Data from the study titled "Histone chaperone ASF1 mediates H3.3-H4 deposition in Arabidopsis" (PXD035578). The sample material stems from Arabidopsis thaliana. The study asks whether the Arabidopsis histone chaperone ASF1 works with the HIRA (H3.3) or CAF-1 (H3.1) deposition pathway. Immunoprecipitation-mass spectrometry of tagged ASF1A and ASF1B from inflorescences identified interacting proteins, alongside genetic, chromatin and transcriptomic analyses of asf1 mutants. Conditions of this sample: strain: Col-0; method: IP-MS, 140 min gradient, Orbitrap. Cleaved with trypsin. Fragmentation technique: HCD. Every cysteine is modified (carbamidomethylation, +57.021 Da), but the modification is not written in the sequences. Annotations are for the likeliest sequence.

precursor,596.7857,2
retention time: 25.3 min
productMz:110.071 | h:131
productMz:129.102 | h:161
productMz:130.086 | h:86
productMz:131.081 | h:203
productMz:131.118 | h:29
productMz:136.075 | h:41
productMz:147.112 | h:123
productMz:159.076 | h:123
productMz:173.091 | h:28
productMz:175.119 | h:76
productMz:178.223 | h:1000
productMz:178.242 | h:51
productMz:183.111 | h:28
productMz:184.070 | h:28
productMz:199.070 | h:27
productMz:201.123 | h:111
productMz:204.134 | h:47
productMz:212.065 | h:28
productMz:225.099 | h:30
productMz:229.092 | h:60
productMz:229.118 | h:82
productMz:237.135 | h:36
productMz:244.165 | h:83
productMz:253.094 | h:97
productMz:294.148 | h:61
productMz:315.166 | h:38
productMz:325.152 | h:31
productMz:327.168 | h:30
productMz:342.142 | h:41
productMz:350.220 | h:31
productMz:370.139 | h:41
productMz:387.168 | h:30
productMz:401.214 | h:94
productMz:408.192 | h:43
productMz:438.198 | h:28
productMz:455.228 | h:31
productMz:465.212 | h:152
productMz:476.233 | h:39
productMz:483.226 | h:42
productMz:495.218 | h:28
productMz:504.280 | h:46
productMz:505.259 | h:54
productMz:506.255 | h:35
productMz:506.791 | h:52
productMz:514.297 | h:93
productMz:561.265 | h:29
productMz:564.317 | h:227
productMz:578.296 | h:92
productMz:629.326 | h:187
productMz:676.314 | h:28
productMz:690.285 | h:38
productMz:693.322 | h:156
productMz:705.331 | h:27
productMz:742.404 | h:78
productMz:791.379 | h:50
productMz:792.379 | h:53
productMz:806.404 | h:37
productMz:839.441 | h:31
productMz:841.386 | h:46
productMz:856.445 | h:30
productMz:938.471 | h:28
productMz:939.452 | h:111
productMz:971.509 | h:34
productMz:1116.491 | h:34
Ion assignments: 129.10 -> y1-H2O; 130.09 -> y1-NH3; 131.08 -> a2; 147.11 -> y1; 159.08 -> b2; 294.15 -> y2; 370.14 -> b4-NH3; 401.21 -> y4-CH4SO; 408.19 -> y3; 465.21 -> y4; 514.30 -> y5-CH4SO; 561.27 -> y5-NH3; 578.30 -> y5; 629.33 -> y6-CH4SO; 693.32 -> y6; 742.40 -> y7-CH4SO; 806.40 -> y7
Match: SANNLDLGNM(+15.99)K [secure, 99%]
Modified residues: oxidation on M10
Calculated mass: 1191.5554 Da
Precursor mass error: +1.2 ppm
Intensity explained: 35%
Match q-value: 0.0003
Order taken from the database: S1-A2